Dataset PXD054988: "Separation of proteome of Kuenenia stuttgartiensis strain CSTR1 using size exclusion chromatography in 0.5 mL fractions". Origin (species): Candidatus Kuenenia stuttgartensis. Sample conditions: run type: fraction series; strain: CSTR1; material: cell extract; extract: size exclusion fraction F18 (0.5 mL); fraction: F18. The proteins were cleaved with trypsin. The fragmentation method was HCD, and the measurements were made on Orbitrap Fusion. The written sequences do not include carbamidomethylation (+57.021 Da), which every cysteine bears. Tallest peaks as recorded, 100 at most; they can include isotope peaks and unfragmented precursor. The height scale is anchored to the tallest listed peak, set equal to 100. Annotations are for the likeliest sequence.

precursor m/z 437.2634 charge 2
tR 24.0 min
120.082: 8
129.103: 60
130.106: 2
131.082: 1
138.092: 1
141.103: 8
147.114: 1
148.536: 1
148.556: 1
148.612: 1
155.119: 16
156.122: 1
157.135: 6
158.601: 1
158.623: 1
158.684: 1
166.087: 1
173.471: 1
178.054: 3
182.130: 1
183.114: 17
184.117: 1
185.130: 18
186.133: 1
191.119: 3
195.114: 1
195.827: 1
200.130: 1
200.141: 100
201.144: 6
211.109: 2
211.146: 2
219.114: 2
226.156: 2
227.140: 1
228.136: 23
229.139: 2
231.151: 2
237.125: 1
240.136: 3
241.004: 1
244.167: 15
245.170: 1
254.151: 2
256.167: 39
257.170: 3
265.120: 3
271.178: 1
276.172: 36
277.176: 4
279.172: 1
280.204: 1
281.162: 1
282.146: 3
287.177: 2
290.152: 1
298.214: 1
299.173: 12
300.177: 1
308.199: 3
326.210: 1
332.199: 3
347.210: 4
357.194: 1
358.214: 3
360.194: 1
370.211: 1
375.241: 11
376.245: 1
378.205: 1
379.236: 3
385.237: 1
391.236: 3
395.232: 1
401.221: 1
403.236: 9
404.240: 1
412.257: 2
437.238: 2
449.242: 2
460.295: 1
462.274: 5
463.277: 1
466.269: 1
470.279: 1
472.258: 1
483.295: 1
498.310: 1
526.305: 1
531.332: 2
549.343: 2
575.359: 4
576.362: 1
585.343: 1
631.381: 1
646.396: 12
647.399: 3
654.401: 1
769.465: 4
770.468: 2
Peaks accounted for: a2+ at 200.141; internal ALA at 256.167; internal FK at 276.172; b2+ at 228.136; internal IA at 185.130; y2+ at 244.167; y6+ at 646.396; b3+ at 299.173; internal ALAF at 403.236; F immonium at 120.082; internal IA-CO at 157.135; a2+ isotope at 201.144; y4+ at 462.274; internal AFK at 347.210; y5+ at 575.359; internal FK isotope at 277.176; internal LAF at 332.199; internal AF-CO at 191.119; internal ALA isotope at 257.170; y3+ at 391.236; y6+ isotope at 647.399; b3-NH3+ at 282.146; b2-NH3+ at 211.109; b4+ at 412.257; internal AF at 219.114; y2-H2O+ at 226.156; b2+ isotope at 229.139; y2-NH3+ at 227.140; internal ALAF isotope at 404.240; b3-H2O+ at 281.162; y2+ isotope at 245.170; b5+ at 483.295; internal LAFK at 460.295; b5-NH3+ at 466.269; internal IA isotope at 186.133; b3+ isotope at 300.177; b4-NH3+ at 395.232; y5+ isotope at 576.362; internal IAL at 298.214; a3+ at 271.178; y4+ isotope at 463.277
Peptide candidates:
1. NIALAFKP - 99%
Modifications: none
Molecular formula: C42H68N10O10
Precursor error: +0.3 ppm
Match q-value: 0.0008
Protein match: Serine hydroxymethyltransferase (glyA, A0A2C9CE24)
Residues: 157-164
Measured neutral mass: 872.512 Da
Peptide ends: one end was not made by the enzyme
Order not shown by the fragments: N1-I2, K7-P8